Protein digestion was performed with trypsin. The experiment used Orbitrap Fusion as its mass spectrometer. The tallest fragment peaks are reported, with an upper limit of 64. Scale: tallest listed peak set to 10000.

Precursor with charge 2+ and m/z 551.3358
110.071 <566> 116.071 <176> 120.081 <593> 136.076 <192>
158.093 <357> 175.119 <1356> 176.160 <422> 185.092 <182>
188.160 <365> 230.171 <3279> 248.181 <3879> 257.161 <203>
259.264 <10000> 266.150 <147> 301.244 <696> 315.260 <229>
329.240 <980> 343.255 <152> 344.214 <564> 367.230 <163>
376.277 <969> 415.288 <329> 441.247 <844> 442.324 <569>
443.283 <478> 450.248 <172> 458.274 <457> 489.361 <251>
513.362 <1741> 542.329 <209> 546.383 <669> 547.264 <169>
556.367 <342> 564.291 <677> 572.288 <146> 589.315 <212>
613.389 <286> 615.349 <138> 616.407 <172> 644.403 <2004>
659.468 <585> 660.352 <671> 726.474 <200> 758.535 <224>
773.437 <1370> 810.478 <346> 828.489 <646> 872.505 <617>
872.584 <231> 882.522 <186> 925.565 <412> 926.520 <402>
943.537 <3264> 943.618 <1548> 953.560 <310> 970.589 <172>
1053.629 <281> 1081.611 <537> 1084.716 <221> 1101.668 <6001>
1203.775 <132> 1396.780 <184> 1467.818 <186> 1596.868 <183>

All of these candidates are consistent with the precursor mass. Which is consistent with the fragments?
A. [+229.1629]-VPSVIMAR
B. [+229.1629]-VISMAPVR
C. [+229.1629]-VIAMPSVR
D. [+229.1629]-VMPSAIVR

Option C: [+229.1629]-VIAMPSVR. Matched b and y ions per candidate: 3 for A, 6 for B, 10 for C and 4 for D.

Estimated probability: 99%
Marked peaks: 158.093 = y1-NH3, 175.119 = y1, 230.171 = intact tag, 257.161 = y2-NH3, 301.244 = a1, 329.240 = b1, 441.247 = y4-NH3, 442.324 = b2, 458.274 = y4, 513.362 = b3, 542.329 = parent-H2O++, 572.288 = y5-NH3, 589.315 = y5, 616.407 = a4, 644.403 = b4, 660.352 = y6, 773.437 = y7, 810.478 = b6-H2O, 828.489 = b6, 1101.668 = parent